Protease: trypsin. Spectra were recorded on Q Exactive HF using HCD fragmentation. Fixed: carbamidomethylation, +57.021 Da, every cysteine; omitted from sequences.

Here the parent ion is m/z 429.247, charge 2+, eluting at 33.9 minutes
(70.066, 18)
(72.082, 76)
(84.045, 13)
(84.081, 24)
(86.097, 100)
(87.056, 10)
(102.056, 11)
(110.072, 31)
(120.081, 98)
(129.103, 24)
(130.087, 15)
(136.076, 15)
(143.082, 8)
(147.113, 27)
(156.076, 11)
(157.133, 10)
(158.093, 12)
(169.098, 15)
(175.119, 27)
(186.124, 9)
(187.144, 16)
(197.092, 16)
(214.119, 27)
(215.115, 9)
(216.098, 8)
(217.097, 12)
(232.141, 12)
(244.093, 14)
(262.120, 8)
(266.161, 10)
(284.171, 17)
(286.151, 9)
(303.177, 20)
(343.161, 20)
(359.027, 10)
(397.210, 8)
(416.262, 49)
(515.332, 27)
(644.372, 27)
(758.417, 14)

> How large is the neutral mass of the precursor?
A neutral mass of 856.479 Da follows from (m/z − 1.00728) × 2.

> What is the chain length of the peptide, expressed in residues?
It contains 8 residues.

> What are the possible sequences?
#1 VNEVIAGR | near certain, 99%

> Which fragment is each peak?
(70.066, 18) ?
(72.082, 76) Imm-V
(84.045, 13) Imm-E-H2O
(84.081, 24) ?
(86.097, 100) Imm-L/I
(87.056, 10) Imm-N
(102.056, 11) Imm-E
(110.072, 31) ?
(120.081, 98) ?
(129.103, 24) ?
(130.087, 15) ?
(136.076, 15) ?
(143.082, 8) ?
(147.113, 27) ?
(156.076, 11) ?
(157.133, 10) ?
(158.093, 12) y1-NH3
(169.098, 15) ?
(175.119, 27) y1
(186.124, 9) a2
(187.144, 16) ?
(197.092, 16) b2-NH3
(214.119, 27) b2
(215.115, 9) y2-NH3
(216.098, 8) NE-CO internal
(217.097, 12) ?
(232.141, 12) y2
(244.093, 14) NE internal
(262.120, 8) ?
(266.161, 10) ?
(284.171, 17) ?
(286.151, 9) y3-NH3
(303.177, 20) y3
(343.161, 20) b3
(359.027, 10) ?
(397.210, 8) ?
(416.262, 49) y4
(515.332, 27) y5
(644.372, 27) y6
(758.417, 14) y7